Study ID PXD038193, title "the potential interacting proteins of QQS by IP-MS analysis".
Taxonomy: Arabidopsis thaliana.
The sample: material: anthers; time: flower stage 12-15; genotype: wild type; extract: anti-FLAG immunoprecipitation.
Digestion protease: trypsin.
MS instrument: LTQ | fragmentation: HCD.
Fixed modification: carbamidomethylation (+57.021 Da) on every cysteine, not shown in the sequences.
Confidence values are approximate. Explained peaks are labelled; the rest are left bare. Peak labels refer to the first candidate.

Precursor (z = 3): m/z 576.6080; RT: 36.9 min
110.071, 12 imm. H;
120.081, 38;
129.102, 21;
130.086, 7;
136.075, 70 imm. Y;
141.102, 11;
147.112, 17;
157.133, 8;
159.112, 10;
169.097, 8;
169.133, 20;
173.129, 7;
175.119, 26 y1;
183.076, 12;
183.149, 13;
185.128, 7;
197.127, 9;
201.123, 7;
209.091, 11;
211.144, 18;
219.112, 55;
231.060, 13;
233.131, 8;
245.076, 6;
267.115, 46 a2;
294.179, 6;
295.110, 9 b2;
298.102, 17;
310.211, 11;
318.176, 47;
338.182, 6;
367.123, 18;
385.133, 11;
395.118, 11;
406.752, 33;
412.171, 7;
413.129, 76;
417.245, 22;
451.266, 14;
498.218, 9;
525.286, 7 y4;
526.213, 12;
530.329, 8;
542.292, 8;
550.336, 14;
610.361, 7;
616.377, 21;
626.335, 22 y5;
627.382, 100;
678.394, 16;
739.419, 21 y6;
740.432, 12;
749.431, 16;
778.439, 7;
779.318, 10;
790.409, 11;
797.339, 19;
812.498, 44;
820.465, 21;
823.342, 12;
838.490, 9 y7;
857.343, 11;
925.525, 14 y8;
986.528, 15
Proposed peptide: YMEDYTSVITNHVR (prob. 99%)
Modified residues: none | Molecular formula: C75H114N20O25S | Calculated mass: 1726.7985 Da | Error: +2.1 ppm | Matched intensity: 20% | Backbone bonds with an ion: 7 of 13 | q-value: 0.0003 | Observed mass: 1726.802 Da